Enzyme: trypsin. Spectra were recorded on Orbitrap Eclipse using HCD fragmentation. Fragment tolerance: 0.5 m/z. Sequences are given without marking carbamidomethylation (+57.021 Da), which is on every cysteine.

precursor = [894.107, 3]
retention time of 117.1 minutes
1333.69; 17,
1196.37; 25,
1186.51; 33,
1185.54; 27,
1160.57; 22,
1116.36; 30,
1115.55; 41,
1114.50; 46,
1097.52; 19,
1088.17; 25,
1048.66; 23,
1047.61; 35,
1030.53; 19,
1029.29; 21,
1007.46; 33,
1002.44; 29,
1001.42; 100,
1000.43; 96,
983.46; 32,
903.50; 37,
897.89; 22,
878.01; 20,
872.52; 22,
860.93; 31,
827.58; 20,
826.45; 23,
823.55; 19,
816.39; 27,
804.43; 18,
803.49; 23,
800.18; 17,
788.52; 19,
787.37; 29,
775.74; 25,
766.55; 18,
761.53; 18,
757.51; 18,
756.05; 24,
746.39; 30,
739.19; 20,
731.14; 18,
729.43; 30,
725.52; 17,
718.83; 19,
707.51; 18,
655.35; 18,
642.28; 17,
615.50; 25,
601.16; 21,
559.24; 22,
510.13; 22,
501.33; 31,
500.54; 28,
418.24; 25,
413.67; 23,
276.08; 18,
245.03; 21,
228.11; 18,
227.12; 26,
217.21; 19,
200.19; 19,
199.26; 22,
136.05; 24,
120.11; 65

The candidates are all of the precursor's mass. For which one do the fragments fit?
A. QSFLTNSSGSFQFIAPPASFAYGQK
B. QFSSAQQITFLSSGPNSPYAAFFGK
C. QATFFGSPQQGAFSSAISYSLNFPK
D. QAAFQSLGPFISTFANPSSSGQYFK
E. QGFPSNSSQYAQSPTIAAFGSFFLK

D - QAAFQSLGPFISTFANPSSSGQYFK.

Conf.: 99%
Fragment matches: 1000.43 y9 | 120.11 imm. F | 1114.50 y10 | 1115.55 y10+i | 903.50 y8 | 1047.61 b10 | 983.46 y9-NH3 | 746.39 b7 | 729.43 y6 | 1185.54 y11 | 816.39 y7 | 615.50 b12-H2O^2 | 418.24 b4 | 136.05 imm. Y | 803.49 b8 | 1160.57 b11 | 1097.52 y10-NH3 | 642.28 y5